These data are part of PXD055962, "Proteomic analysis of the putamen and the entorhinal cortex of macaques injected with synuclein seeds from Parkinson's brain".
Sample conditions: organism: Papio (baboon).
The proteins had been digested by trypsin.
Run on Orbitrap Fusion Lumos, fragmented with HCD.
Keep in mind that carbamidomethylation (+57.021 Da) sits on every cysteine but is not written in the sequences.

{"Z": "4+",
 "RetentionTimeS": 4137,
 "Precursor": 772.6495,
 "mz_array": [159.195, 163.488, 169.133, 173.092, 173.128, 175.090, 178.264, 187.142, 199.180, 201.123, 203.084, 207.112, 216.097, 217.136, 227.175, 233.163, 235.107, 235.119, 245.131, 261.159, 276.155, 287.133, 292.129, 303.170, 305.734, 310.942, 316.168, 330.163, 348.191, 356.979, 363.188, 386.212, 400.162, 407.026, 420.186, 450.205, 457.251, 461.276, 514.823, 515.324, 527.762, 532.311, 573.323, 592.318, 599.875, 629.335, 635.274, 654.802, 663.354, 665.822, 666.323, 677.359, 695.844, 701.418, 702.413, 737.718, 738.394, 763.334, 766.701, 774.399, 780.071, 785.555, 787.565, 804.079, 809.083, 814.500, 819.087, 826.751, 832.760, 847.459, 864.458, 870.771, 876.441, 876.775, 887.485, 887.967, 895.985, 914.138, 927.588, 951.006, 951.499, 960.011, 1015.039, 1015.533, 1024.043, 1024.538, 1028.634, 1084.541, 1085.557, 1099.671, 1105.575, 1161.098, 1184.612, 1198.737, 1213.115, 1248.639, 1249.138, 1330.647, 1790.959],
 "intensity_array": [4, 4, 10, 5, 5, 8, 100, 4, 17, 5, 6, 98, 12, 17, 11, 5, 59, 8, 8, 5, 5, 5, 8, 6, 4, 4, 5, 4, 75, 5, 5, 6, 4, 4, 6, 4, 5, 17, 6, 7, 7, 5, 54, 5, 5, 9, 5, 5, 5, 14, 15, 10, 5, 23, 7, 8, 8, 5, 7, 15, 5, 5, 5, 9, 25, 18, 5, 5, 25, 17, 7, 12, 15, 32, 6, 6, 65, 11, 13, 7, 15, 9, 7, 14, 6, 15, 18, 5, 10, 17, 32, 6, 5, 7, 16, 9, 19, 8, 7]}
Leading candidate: SFLLMASQYQQPHENDVATLLKPISEK (0.99)
Mass error: -1.9 ppm | Matched intensity: 70% | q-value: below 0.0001 | Source protein: Adenylyl cyclase-associated protein (CAP2, A0A096NL41) | Precursor neutral mass: 3086.569 Da | Residues whose order the peaks leave open: S1-F2, H13-D16, P23-I24, E26-K27
Labelled peaks: 173.092 = y3-H2O(2+), 173.128 = internal IS-CO, 175.090 = internal MA-CO, 199.180 = internal LL-CO, 201.123 = internal IS, 203.084 = internal MA, 207.112 = a2, 216.097 = internal SQ, 217.136 = internal LM-CO, 227.175 = internal LL, 233.163 = internal FL-CO, 235.107 = b2, 235.119 = internal PH, 245.131 = internal LM, 261.159 = internal FL, 276.155 = y2, 287.133 = internal ASQ, 292.129 = internal QY, 316.168 = internal LMA, 330.163 = internal ISE, 348.191 = b3, 363.188 = y3, 420.186 = internal QYQ, 461.276 = b4, 514.823 = y9(2+), 515.324 = y9(2+) iso1, 573.323 = y5, 592.318 = b5, 599.875 = y11(2+), 663.354 = b6, 701.418 = y6, 780.071 = y20(3+), 809.083 = y21(3+), 814.500 = y7, 832.760 = y22(3+), 847.459 = y15(2+), 876.441 = y23(3+), 876.775 = y23(3+) iso1, 895.985 = y16(2+), 914.138 = y24(3+), 927.588 = y8, 951.006 = y17-H2O(2+), 951.499 = y17-NH3(2+), 960.011 = y17(2+), 1015.039 = y18-H2O(2+), 1015.533 = y18-NH3(2+), 1024.043 = y18(2+), 1028.634 = y9, 1099.671 = y10, 1105.575 = y19(2+), 1161.098 = y20-NH3(2+), 1198.737 = y11, 1213.115 = y21(2+), 1248.639 = y22(2+), 1249.138 = b22-H2O(2+), 1790.959 = y16